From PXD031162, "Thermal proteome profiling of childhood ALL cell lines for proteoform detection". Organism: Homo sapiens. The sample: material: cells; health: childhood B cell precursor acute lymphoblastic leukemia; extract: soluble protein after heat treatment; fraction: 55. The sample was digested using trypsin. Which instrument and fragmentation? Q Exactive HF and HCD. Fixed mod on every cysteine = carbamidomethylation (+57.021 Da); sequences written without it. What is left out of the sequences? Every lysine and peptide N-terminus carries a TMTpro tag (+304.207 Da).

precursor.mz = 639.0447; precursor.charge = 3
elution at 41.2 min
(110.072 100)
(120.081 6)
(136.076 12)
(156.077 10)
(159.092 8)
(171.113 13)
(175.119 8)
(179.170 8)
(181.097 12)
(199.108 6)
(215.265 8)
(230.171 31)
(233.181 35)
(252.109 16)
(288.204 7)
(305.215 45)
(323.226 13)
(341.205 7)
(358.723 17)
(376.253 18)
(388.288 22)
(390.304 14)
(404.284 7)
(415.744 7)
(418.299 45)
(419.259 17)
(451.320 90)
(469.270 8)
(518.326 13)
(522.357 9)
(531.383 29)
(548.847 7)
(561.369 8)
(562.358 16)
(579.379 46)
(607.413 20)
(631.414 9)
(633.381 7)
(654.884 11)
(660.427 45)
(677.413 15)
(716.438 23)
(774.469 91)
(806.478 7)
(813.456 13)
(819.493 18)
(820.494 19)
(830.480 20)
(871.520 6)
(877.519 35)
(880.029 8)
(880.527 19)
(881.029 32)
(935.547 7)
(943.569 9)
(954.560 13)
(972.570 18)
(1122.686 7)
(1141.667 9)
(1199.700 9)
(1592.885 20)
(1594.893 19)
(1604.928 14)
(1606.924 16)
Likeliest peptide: LLENPTINHQK
Match confidence: probable
Elemental formula: C73[13C]14H145N19[15N]4O24; Calculated mass: 1914.1184 Da; Share of listed intensity explained: 57%; Taxon: Homo sapiens; Order taken from the database: none
Matched peaks: 110.072 (immonium H), 171.113 (PT-CO internal), 181.097 (PT-H2O internal), 199.108 (PT internal), 252.109 (NH internal), 305.215 (cleaved tag), 358.723 (y3²⁺), 390.304 (a1), 415.744 (y4²⁺), 418.299 (b1), 451.320 (y1), 531.383 (b2), 561.369 (y2-H2O), 562.358 (y2-NH3), 579.379 (y2), 660.427 (b3), 716.438 (y3), 774.469 (b4), 813.456 (y4-NH3), 830.480 (y4), 871.520 (b5), 943.569 (y5), 954.560 (b6-H2O), 972.570 (b6), 1141.667 (y7), 1199.700 (b8)